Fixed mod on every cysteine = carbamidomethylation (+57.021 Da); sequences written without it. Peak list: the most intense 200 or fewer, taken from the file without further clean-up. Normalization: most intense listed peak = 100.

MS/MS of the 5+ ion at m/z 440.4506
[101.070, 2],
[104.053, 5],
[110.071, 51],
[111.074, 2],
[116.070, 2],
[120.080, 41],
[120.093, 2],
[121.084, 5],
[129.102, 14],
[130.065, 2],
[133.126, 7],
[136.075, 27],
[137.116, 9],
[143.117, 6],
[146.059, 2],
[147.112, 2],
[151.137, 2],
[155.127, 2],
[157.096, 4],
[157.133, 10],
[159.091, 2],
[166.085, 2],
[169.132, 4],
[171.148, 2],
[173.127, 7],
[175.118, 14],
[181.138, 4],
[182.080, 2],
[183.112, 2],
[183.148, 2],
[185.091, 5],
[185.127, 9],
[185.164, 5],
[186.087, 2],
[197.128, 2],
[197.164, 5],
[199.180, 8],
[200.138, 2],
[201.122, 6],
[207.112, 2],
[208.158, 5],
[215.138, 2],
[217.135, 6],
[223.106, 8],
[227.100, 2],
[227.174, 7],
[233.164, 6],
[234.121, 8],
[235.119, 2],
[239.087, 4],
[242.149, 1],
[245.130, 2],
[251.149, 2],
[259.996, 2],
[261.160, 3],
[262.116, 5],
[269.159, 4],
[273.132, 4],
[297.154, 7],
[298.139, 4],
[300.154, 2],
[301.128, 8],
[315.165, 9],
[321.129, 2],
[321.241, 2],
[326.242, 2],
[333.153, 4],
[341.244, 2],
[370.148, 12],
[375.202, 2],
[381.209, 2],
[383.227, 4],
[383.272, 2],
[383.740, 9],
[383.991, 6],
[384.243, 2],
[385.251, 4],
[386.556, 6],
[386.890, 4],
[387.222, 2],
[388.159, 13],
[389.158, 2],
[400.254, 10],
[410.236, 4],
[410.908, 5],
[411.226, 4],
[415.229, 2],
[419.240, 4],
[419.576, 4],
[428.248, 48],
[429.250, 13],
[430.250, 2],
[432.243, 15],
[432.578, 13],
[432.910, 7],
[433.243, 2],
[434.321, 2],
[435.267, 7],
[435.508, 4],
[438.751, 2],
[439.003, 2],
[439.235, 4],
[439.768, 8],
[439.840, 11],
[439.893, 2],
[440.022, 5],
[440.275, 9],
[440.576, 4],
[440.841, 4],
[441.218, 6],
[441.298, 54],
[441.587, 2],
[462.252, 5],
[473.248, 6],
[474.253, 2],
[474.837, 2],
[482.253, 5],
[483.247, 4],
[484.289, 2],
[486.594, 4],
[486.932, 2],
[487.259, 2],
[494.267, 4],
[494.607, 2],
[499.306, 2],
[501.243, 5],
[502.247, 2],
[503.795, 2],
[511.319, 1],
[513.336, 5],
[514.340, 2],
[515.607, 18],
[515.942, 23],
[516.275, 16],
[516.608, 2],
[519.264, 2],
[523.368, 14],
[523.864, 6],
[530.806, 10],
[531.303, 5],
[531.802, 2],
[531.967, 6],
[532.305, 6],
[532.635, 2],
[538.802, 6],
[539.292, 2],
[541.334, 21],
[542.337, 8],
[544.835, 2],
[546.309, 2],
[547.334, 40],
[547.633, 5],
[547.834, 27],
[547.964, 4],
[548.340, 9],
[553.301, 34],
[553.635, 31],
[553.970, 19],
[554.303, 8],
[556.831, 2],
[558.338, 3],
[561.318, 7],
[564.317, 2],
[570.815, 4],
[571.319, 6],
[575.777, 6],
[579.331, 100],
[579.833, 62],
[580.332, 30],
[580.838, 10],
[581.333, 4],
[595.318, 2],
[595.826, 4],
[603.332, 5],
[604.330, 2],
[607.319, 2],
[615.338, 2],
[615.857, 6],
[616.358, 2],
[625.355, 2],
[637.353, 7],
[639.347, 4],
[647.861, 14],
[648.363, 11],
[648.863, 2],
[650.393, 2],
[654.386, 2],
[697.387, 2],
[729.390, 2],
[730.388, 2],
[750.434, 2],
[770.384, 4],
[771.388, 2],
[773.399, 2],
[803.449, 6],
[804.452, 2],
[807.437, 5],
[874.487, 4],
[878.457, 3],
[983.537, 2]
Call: KADLILSYHPPIFRPM(+15.99)KR - very strong, 99%
Mass error: -1.3 ppm | From protein: NIF3-like protein 1 (NIF3L1, Q9GZT8) | Organism: Homo sapiens | Order taken from the database: K1-A2, P11-K17
Assignments:
mz,ion
104.053,Imm-M
110.071,Imm-H
111.074,Imm-H+i
120.080,Imm-F
121.084,Imm-F+i
136.075,Imm-Y
173.127,int(LS-CO)
175.118,y(1)
183.112,b(2)-NH3
199.180,int(LI-CO)
200.138,b(2)
201.122,int(LS)
227.174,int(LI)
233.164,int(IF-CO)
235.119,int(HP)
261.160,int(IF)
273.132,int(YH-CO)
297.154,b(3)-H2O
298.139,b(3)-NH3
300.154,int(ADL)
301.128,int(YH)
315.165,b(3)
370.148,int(SYH-H2O)
386.556,y(9)(3+)
386.890,y(9)(3+)+i
387.222,y(9)(3+)+2i
388.159,int(SYH)
400.254,a(4)
410.236,b(4)-H2O
411.226,b(4)-NH3
428.248,b(4)
429.250,b(4)+i
430.250,b(4)+2i
432.243,y(10)(3+)
432.578,y(10)(3+)+i
432.910,y(10)(3+)+2i
433.243,y(10)(3+)+3i
486.594,y(11)(3+)
486.932,y(11)(3+)+i
501.243,int(LSYH)
502.247,int(LSYH)+i
513.336,a(5)
514.340,a(5)+i
515.607,y(12)(3+)
515.942,y(12)(3+)+i
516.275,y(12)(3+)+2i
516.608,y(12)(3+)+3i
530.806,y(8)(2+)
531.303,y(8)(2+)+i
531.802,y(8)(2+)+2i
541.334,b(5)
542.337,b(5)+i
547.334,y(9)-CH4SO(2+)
547.834,y(9)-CH4SO(2+)+i
548.340,y(9)-CH4SO(2+)+2i
553.301,y(13)(3+)
553.635,y(13)(3+)+i
553.970,y(13)(3+)+2i
554.303,y(13)(3+)+3i
570.815,y(9)-NH3(2+)
571.319,y(9)-NH3(2+)+i
579.331,y(9)(2+)
579.833,y(9)(2+)+i
580.332,y(9)(2+)+2i
580.838,y(9)(2+)+3i
615.857,y(10)-CH4SO(2+)
616.358,y(10)-CH4SO(2+)+i
639.347,y(10)-NH3(2+)
647.861,y(10)(2+)
648.363,y(10)(2+)+i
648.863,y(10)(2+)+2i
729.390,y(11)(2+)

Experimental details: The sample was taken from Homo sapiens. The sample: extract: whole proteome; method: triplex SILAC (light/medium/heavy), basic reversed-phase fractionation, Q Exactive; silac mix: light lenalidomide 1 uM, medium lenalidomide 10 uM, heavy DMSO; fraction: 24. Protein cleavage by trypsin. Acquired with HCD fragmentation.